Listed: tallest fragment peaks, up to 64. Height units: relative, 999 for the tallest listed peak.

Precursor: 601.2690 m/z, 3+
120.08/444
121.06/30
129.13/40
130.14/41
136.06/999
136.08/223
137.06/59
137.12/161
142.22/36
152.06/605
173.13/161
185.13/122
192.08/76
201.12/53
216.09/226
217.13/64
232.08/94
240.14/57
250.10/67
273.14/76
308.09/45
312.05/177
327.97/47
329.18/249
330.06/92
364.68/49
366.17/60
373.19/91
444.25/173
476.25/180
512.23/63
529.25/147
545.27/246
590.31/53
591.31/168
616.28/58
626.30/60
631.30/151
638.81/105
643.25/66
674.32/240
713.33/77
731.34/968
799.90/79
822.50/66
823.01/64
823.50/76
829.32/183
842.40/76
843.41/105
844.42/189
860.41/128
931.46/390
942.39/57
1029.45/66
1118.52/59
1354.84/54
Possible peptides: {"YK[Label:13C(6)15N(2)]DNPFSLGES[Phospho]FGSR[Label:13C(6)15N(4)]": 0.99}
Mods: a heavy SILAC label on K2, phosphorylation on S11 and a heavy SILAC label on R15 | Molecular formula: C64[13C]12H111N14[15N]6O28P | Mass error: +0.7 ppm | Explained intensity: 52% | Protein: ADP-ribosylation factor GTPase-activating protein 2 (ARFGAP2, Q8N6H7) | Protein positions: 358-372 | Residues the ladder does not order: Y1-N4, G9-E10, G13-S14
Annotated peaks: y7-98 (731.34); immonium F (120.08); y9-98 (931.46); y3 (329.18); y5-98 (545.27); y6-98 (674.32); immonium Y (136.08); y8-98 (844.42); y7 (829.32); y4 (476.25); int. SL-28 (173.13); int. PFSLGE (631.30); b4 (529.25); b7 (860.41); y1 (185.13); b7-18 (842.40); y5-98^2 (273.14); y5 (643.25); y9 (1029.45); b4-17 (512.23); y7-98^2 (366.17); b5 (626.30); y8 (942.39); int. SL (201.12)

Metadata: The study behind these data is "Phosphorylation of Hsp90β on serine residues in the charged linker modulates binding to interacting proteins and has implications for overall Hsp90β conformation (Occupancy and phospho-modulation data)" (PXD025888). The sample was prepared from Homo sapiens. MS used: Orbitrap Fusion.